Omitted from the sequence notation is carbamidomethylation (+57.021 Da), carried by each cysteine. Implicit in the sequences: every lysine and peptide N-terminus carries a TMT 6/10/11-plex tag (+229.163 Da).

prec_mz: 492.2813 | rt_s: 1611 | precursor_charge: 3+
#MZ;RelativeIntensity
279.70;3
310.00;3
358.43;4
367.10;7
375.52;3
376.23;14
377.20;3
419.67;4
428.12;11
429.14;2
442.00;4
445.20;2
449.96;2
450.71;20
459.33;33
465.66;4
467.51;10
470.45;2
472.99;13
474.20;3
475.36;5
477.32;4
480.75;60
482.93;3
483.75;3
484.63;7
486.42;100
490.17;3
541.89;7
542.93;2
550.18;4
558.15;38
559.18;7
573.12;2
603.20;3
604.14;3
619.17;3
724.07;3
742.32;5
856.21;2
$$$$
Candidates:
- NTLPSNENK, probability 95%
Modified residues: only the fixed ones; Elemental formula: C57[13C]8H109N15[15N]2O21; Intensity explained: 61%; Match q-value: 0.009; Species: Mus musculus; Neutral mass: 1473.822 Da; Residues whose order the peaks leave open: N1-T2, P4-S5
What each peak is: y1 at 376.23, y2 at 490.17, y3 at 619.17, y4++ at 367.10, y6++ at 459.33, b2 at 445.20, b3 at 558.15, b5 at 742.32, b8++ at 550.18, b2-NH3 at 428.12, y6-NH3++ or y6-H2O++ at 450.71, p-H2O+++ at 486.42, y1 M+1 at 377.20, b2-NH3 M+1 at 429.14, b3 M+1 at 559.18

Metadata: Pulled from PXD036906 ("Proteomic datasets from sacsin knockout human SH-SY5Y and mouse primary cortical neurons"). The sample derives from Mus musculus. Enzymatic digestion was performed using trypsin. The fragments were produced by CID. The fragment scans are low resolution (about ±0.5 m/z).